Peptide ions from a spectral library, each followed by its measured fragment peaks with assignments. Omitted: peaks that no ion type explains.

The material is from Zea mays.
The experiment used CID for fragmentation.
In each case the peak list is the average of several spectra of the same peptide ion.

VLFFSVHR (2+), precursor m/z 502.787
<249.6373, 4.50> y4++;
<312.1703, 3.46> y2;
<360.2275, 3.38> b3;
<396.7114, 3.89> y6++;
<498.2701, 27.25> y4;
<627.3311, 4.09> y5-H2O;
<628.3085, 5.25> y5-NH3;
<645.3375, 60.94> y5;
<775.3777, 5.49> y6-NH3;
<776.3711, 2.67> y6-NH3 M+1;
<792.4032, 100.00> y6;
<888.4786, 2.69> y7-NH3;
<905.4896, 11.38> y7
Match confidence: 99%

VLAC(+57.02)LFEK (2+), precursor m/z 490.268
<258.1398, 14.67> y2-H2O;
<423.2157, 29.25> y3;
<492.2196, 5.77> AC(+57.02)LF internal;
<536.3004, 15.55> y4;
<696.3301, 33.81> y5;
<767.3631, 100.00> y6;
<880.4424, 41.77> y7
Match confidence: 99%